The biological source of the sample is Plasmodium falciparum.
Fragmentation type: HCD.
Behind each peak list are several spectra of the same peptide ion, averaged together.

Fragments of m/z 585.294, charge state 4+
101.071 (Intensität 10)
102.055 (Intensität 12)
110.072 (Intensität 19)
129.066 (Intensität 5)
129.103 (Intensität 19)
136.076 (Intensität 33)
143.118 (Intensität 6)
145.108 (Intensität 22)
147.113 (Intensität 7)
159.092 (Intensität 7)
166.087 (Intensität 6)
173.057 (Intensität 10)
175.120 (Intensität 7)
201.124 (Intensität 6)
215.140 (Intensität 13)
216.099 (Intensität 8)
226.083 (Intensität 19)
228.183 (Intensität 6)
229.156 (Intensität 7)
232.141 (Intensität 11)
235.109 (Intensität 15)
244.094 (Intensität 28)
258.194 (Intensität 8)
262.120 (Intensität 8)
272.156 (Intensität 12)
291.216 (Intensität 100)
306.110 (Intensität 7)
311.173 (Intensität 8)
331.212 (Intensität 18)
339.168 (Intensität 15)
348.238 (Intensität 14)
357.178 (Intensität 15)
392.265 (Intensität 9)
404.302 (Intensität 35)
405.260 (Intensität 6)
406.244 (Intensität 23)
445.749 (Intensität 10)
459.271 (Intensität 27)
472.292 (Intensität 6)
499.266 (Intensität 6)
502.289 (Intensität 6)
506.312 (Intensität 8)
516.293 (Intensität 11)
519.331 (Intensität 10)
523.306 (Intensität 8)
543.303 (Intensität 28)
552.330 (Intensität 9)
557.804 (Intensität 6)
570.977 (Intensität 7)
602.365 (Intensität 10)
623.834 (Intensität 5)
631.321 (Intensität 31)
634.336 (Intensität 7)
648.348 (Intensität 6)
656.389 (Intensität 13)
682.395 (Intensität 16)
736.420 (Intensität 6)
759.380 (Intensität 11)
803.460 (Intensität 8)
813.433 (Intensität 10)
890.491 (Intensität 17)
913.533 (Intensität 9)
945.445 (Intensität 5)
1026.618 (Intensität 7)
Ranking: {"[iTRAQ4plex]-SVQGDQADFNELSFLHDK[iTRAQ4plex]": "very high"}
Monoisotopic mass: 2337.1481 Da; Bonds covered: 15 of 17; Order not fixed by the main ion series: A7-D8, N10-E11
Annotation:
101.071 (Intensität 10) Q immonium
102.055 (Intensität 12) E immonium
110.072 (Intensität 19) H immonium
129.066 (Intensität 5) ?
129.103 (Intensität 19) ?
136.076 (Intensität 33) ?
143.118 (Intensität 6) ?
145.108 (Intensität 22) cleaved tag
147.113 (Intensität 7) ?
159.092 (Intensität 7) ?
166.087 (Intensität 6) ?
173.057 (Intensität 10) int. GD
175.120 (Intensität 7) ?
201.124 (Intensität 6) int. LS
215.140 (Intensität 13) ?
216.099 (Intensität 8) int. DQ-CO
226.083 (Intensität 19) ?
228.183 (Intensität 6) ?
229.156 (Intensität 7) ?
232.141 (Intensität 11) b1
235.109 (Intensität 15) int. SF
244.094 (Intensität 28) int. DQ
258.194 (Intensität 8) ?
262.120 (Intensität 8) int. FN
272.156 (Intensität 12) y3^2+
291.216 (Intensität 100) y1
306.110 (Intensität 7) ?
311.173 (Intensität 8) ?
331.212 (Intensität 18) b2
339.168 (Intensität 15) int. NEL-H2O
348.238 (Intensität 14) ?
357.178 (Intensität 15) int. NEL
392.265 (Intensität 9) ?
404.302 (Intensität 35) ?
405.260 (Intensität 6) ?
406.244 (Intensität 23) y2
445.749 (Intensität 10) y6^2+
459.271 (Intensität 27) b3
472.292 (Intensität 6) ?
499.266 (Intensität 6) b4-NH3
502.289 (Intensität 6) y7^2+
506.312 (Intensität 8) ?
516.293 (Intensität 11) b4
519.331 (Intensität 10) ?
523.306 (Intensität 8) ?
543.303 (Intensität 28) y3
552.330 (Intensität 9) ?
557.804 (Intensität 6) y8-H2O^2+
570.977 (Intensität 7) ?
602.365 (Intensität 10) ?
623.834 (Intensität 5) y9^2+
631.321 (Intensität 31) b5
634.336 (Intensität 7) ?
648.348 (Intensität 6) ?
656.389 (Intensität 13) y4
682.395 (Intensität 16) ?
736.420 (Intensität 6) ?
759.380 (Intensität 11) b6
803.460 (Intensität 8) y5
813.433 (Intensität 10) ?
890.491 (Intensität 17) y6
913.533 (Intensität 9) ?
945.445 (Intensität 5) b8
1026.618 (Intensität 7) ?